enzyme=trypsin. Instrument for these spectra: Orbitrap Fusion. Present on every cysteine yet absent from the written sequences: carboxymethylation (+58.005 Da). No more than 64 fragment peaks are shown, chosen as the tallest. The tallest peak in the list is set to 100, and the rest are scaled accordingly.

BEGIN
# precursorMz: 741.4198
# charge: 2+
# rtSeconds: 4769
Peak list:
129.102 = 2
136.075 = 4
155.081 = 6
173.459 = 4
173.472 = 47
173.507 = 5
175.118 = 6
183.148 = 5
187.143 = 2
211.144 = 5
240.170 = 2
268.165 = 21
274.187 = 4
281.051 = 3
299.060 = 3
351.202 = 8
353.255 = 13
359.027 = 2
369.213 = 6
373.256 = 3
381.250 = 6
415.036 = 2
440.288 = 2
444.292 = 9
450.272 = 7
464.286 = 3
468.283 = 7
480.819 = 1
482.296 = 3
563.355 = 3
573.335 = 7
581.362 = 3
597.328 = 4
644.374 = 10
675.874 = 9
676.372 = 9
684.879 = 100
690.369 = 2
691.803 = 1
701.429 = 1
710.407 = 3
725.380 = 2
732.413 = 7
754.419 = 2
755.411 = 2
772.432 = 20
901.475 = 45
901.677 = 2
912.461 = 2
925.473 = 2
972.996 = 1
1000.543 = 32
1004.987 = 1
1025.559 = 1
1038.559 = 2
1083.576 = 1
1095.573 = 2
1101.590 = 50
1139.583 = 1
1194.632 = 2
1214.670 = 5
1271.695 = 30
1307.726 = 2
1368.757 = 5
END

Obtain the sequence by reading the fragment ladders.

The precursor ion (m/z 741.4198, charge 2+) has a neutral mass of 1480.825 Da.

Take water plus a proton (19.018) as the start and read the y series from the C-terminus:
y1 175.118: +156.100 = R
y2 274.187: +99.069 = V
y3 373.256: +99.069 = V
y4 444.292: +71.036 = A
y5 573.335: +129.043 = E
y6 644.374: +71.039 = A
y7 772.432: +128.058 = Q
y8 901.475: +129.043 = E
y9 1000.543: +99.068 = V
y10 1101.590: +101.047 = T
y11 1214.670: +113.080 = L/I
y12 1271.695: +57.025 = G
y13 1368.757: +97.062 = P
End of the y ladder to MH+: 113.08 = L/I

The b ladder begins at 1.007 (a proton) and is read from the N-terminus:
b2 211.144: +210.137 = a gap that may be L/I + P (this step gives no order)
b3 268.165: +57.021 = G
b4 381.250: +113.085 = L/I
b5 482.296: +101.046 = T
b6 581.362: +99.066 = V
b7 710.407: +129.045 = E
b(n) 1038.559: +328.152 = a gap of unknown composition
b(n) 1307.726: +269.167 = a gap that may be L/I + R (this step gives no order)
Last b -> MH+ - H2O (whole peptide): 156.10 = R

Record: peptide IPGLTVEQAEAVVR, matched; mass 1480.825 Da, calculated. The mass differences alone cannot distinguish L from I.

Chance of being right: 0.99
Labelled peaks: y1 = 175.12, y2 = 274.19, y3 = 373.26, y4 = 444.29, y5 = 573.34, y6 = 644.37, y7 = 772.43, y8 = 901.48, y9 = 1000.54, y10 = 1101.59, y11 = 1214.67, y12 = 1271.70, y13 = 1368.76, y13^2 = 684.88, b2 = 211.14, b3 = 268.17, b4 = 381.25, b5 = 482.30, b6 = 581.36, b7 = 710.41, b10 = 1038.56, b13 = 1307.73, y7-H2O = 754.42, y7-NH3 = 755.41, y10-H2O = 1083.58, y13-H2O^2 = 675.87, y13-NH3^2 = 676.37, b5-H2O = 464.29, b6-H2O = 563.36, a2 = 183.15, a3 = 240.17, a4 = 353.26, parent-H2O^2 = 732.41, PG internal = 155.08, PGLT internal = 369.21, PGLTV internal = 468.28, PGLTVE internal = 597.33